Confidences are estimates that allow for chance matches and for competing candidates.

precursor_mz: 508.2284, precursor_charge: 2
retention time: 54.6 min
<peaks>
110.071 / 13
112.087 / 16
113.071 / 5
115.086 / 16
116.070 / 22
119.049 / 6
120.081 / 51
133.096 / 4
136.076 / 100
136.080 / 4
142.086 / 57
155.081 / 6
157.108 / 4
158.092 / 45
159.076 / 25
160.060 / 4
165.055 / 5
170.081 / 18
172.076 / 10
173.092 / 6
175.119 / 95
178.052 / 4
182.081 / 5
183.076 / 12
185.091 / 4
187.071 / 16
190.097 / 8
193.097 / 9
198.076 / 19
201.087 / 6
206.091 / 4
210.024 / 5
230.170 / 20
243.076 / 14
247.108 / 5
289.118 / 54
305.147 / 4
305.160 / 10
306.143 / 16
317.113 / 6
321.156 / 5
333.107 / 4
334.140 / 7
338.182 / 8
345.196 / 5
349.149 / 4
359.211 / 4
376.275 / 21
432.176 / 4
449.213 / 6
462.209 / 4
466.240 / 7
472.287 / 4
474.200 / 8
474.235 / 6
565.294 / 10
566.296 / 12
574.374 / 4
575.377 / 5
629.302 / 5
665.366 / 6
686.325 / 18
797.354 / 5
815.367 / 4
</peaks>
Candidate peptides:
1. (+42.01)-SAEGYQYR, 0.99
Mods: acetylation on the N-terminus; Chemical formula: C44H62N12O16; Monoisotopic mass: 1014.4407 Da; Precursor error: +1.5 ppm; Explained intensity: 38%; Backbone bonds with an ion: 6 of 7; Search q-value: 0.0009; Protein match: Phosphatidylinositol 3-kinase regulatory subunit alpha (PIK3R1, P27986); Position in protein: 2-9; Species: Homo sapiens; Order taken from the database: S1-A2
Assignments: 136.076: Y immonium | 175.119: y1 | 158.092: y1-NH3 | 686.325: y5 | 112.087: R-NH3 immonium | 183.076: b2-H2O | 338.182: y2 | 466.240: y3 | 201.087: b2 | 449.213: y3-NH3 | 173.092: a2 | 321.156: y2-NH3 | 629.302: y4 | 797.354: y6-H2O | 815.367: y6 | 157.108: y1-H2O | 349.149: int GYQ

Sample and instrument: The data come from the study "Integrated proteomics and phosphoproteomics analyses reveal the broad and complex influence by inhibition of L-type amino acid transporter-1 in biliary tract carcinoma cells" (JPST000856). Sample: Homo sapiens. Sample conditions: strain: KKU-055; material: biliary tract cancer cells; extract: whole proteome. Enzymatic digestion was performed using trypsin. The data come from Q Exactive.